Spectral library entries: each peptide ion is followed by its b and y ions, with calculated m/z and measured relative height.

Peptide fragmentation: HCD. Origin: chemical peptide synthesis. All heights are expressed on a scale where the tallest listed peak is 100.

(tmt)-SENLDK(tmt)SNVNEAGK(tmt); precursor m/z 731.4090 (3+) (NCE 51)
317.202	81	b1
376.276	42	y1
433.297	54	y2
446.245	86	b2
504.334	45	y3
560.288	88	b3
633.377	11	y4
673.372	29	b4
673.869	6	b8²⁺
747.420	16	y5
788.399	100	b5
1047.563	7	y8

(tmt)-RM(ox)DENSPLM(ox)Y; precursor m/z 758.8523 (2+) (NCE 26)
329.117	36	y2
489.729	9	b6²⁺
539.253	36	y4
594.798	55	b8²⁺
626.285	9	y5
648.334	36	b3
668.315	100	b9²⁺
869.371	9	y7
978.451	18	b6
1188.588	18	b8

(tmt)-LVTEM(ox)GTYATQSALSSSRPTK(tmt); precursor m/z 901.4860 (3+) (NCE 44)
343.254	100	b1
376.276	40	y1
442.323	44	b2
477.323	8	y2
543.370	26	b3
574.376	52	y3
672.413	41	b4
695.896	6	y11²⁺
819.448	6	b5
904.541	6	y6
977.518	4	b7
991.573	9	y7
1104.657	5	y8
1175.695	6	y9
1262.727	9	y10
1390.785	5	y11
1491.833	7	y12
1562.870	5	y13

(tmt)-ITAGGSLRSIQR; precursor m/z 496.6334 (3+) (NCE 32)
175.119	65	y1
303.178	12	y2
343.254	12	b1
416.262	8	y3
444.302	11	b2
487.281	5	y9²⁺
493.303	23	b8²⁺
503.294	50	y4
515.339	15	b3
536.819	15	b9²⁺
572.361	20	b4
573.323	58	y11²⁺
593.361	44	b10²⁺
629.382	41	b5
657.391	100	b11²⁺
716.414	52	b6
829.498	9	b7

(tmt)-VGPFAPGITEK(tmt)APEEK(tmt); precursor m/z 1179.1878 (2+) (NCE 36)
329.239	85	b1
376.276	42	y1
386.260	53	b2
483.313	5	b3
505.318	25	y2
630.381	73	b4
634.361	3	y3
695.403	5	y8²⁺
701.418	97	b5
731.414	100	y4
778.466	13	b11²⁺
802.451	29	y5
813.985	10	b12²⁺
828.982	33	y11²⁺
855.493	25	b7
864.501	10	y12²⁺
927.032	4	b14²⁺
968.577	12	b8
986.561	5	y14²⁺
1015.072	10	y15²⁺
1069.624	3	b9
1159.709	15	y6
1198.667	5	b10
1288.751	5	y7
1389.799	8	y8
1555.925	3	b11
1656.957	10	y11

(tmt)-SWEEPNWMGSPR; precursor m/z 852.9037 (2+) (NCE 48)
175.119	47	y1
272.172	37	y2
317.202	100	b1
359.204	6	y3
416.225	15	y4
503.282	39	b2
547.266	11	y5
632.324	63	b3
761.367	48	b4
847.388	3	y7
858.419	5	b5
944.441	27	y8
972.462	19	b6
1073.483	3	y9

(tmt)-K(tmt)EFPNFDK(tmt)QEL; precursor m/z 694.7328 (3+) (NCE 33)
132.102	1	y1
294.218	7	b1²⁺
358.739	65	b2²⁺
389.203	2	y3
432.273	100	b3²⁺
480.800	10	b4²⁺
537.821	35	b5²⁺
587.428	5	b1
610.330	18	y8²⁺
611.355	17	b6²⁺
668.869	70	b7²⁺
683.864	5	y9²⁺
716.471	10	b2
746.461	34	y4
847.498	6	b8²⁺
861.488	14	y5
863.539	12	b3
911.527	2	b9²⁺
1008.556	9	y6
1074.635	2	b5
1122.599	5	y7
1219.652	22	y8
1336.730	1	b7
1366.720	4	y9

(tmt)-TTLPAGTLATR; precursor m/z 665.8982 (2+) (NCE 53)
175.119	99	y1
276.167	13	y2
331.218	97	b1
347.204	13	y3
432.266	100	b2
460.288	8	y4
545.350	86	b3
561.336	2	y5
618.357	5	y6
642.402	3	b4
689.394	4	y7
713.440	9	b5
770.461	14	b6
786.447	12	y8
871.509	4	b7
899.531	2	y9
1000.579	2	y10

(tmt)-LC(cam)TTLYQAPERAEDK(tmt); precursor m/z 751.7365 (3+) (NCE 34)
343.254	42	b1
376.276	100	y1
424.245	42	y5²⁺
491.303	17	y2
503.285	17	b2
537.293	17	y7²⁺
572.812	17	y8²⁺
604.333	8	b3
620.345	17	y3
691.382	25	y4
705.380	25	b4
718.373	17	y10²⁺
774.915	8	y11²⁺
781.914	17	b11²⁺
818.464	42	b5
825.438	8	y12²⁺
875.962	17	y13²⁺
881.953	8	b13²⁺
939.467	58	b14²⁺
955.978	42	y14²⁺
981.528	17	b6
1109.586	8	b7
1180.623	8	b8

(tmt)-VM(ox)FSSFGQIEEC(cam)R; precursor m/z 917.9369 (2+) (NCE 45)
175.119	84	y1
329.239	100	b1
335.150	100	y2
464.192	38	y3
476.274	13	b2
593.235	16	y4
706.319	11	y5
710.374	6	b4
797.406	11	b5
891.399	17	y7
1038.467	24	y8
1125.499	18	y9
1212.531	9	y10
1359.600	7	y11

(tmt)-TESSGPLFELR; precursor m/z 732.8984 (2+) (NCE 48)
175.119	100	y1
288.203	73	y2
331.218	26	b1
339.203	2	y5²⁺
416.240	2	y7²⁺
417.246	4	y3
460.260	33	b2
547.292	24	b3
564.314	3	y4
634.325	24	b4
677.398	1	y5
691.346	86	b5
774.451	3	y6
788.399	8	b6
831.472	4	y7
901.483	13	b7
918.504	2	y8
1005.536	5	y9
1134.579	2	y10
1290.678	1	b10

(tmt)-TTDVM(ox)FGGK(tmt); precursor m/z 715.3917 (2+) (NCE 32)
331.218	24	b1
376.276	11	y1
432.266	10	b2
433.297	12	y2
490.319	28	y3
547.292	100	b3
637.387	31	y4
646.361	28	b4
784.422	10	y5
793.396	8	b5
883.491	18	y6
940.465	4	b6
997.486	2	b7
998.518	6	y7
1054.508	4	b8
1099.566	6	y8

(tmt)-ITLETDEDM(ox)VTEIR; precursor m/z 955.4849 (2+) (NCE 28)
175.119	53	y1
288.203	72	y2
343.254	100	b1
417.246	7	y3
444.302	49	b2
518.293	10	y4
557.386	33	b3
617.362	8	y5
686.429	48	b4
764.397	41	y6
787.476	14	b5
879.424	8	y7
902.503	78	b6
1008.467	16	y8
1031.546	9	b7
1123.494	6	y9
1146.573	54	b8
1224.541	11	y10
1353.584	6	y11
1567.716	9	y13

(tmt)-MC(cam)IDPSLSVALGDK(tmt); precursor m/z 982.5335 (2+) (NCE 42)
361.211	42	b1
376.276	89	y1
491.303	7	y2
521.241	61	b2
548.324	27	y3
634.325	11	b3
661.408	21	y4
732.445	19	y5
749.352	100	b4
831.514	7	y6
918.546	7	y7
933.437	10	b6
1031.630	3	y8
1046.521	4	b7
1133.553	7	b8
1215.715	9	y10